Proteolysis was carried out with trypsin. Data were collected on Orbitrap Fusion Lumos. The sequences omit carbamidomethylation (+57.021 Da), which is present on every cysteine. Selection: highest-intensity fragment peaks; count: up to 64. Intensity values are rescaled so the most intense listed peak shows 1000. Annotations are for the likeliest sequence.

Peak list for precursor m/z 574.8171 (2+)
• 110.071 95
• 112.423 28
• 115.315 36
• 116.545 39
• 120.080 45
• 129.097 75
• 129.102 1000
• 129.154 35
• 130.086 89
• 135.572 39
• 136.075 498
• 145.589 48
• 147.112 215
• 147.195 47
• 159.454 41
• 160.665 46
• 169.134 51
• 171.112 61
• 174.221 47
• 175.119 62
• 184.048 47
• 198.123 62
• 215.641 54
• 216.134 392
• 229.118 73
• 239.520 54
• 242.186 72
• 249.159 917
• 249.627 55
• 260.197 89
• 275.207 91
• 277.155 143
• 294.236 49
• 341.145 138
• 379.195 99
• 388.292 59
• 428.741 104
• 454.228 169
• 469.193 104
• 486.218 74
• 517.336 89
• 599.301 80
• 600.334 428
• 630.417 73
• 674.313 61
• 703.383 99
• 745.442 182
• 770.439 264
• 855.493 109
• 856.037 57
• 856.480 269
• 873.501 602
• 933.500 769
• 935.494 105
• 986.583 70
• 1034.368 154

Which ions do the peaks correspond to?
129.102 is y1-18, 933.500 is y8, 136.075 is Y immonium, 600.334 is y5, 216.134 is b2, 770.439 is y7, 147.112 is y1, 454.228 is internal LPNE, 341.145 is internal PNE, 379.195 is b3, 130.086 is y1-17, 260.197 is y2, 242.186 is y2-18, 198.123 is b2-18

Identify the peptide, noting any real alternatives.
SKYGLPNEIK
Posterior probability: 98%
Competing matches: n/a

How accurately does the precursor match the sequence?
From the calculated m/z, 574.8191, an error of -3.5 ppm follows.

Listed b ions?
b2 and b3.

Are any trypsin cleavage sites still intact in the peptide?
Yes; the enzyme missed 1, after K2.

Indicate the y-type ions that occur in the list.
y1, y2, y5, y7 and y8.